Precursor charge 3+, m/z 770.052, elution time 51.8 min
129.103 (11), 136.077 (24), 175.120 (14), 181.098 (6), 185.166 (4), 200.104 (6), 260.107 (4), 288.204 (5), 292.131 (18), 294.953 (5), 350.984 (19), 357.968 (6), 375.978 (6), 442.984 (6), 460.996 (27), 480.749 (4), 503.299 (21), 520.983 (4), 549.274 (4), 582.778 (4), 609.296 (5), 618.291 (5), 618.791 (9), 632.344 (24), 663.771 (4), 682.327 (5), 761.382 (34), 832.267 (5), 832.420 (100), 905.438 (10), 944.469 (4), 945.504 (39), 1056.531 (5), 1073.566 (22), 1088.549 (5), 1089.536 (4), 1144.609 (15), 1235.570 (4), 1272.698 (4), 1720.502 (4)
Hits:
#1 YQKELNEMQAQIAEESQIR, probability 0.99
Mods: none | Elemental formula: C97H158N28O35S | Calculated mass: 2307.1165 Da | Backbone bonds with an ion: 12 of 18 | Protein match: Rho-associated protein kinase 2 (ROCK2, O75116) | Organism: Homo sapiens | Precursor neutral mass: 2307.134 Da | Residues the ladder does not order: Y1-Q2, K3-E4, L5-E7, M8-Q9, S16-Q17
Labelled peaks: immonium Y at 136.077 | y1 at 175.120 | int QA at 200.104 | int MQ at 260.107 | y2 at 288.204 | b2 at 292.131 | y4 at 503.299 | b4 at 549.274 | b9++ at 582.778 | b10-H2O++ at 609.296 | b10++ at 618.291 | y5 at 632.344 | b11++ at 682.327 | y6 at 761.382 | y7 at 832.420 | b7 at 905.438 | y8 at 945.504 | y9-NH3 at 1056.531 | y9 at 1073.566 | y10 at 1144.609 | b10 at 1235.570

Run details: Source species: Homo sapiens. enzyme=trypsin. Fragmentation type: HCD.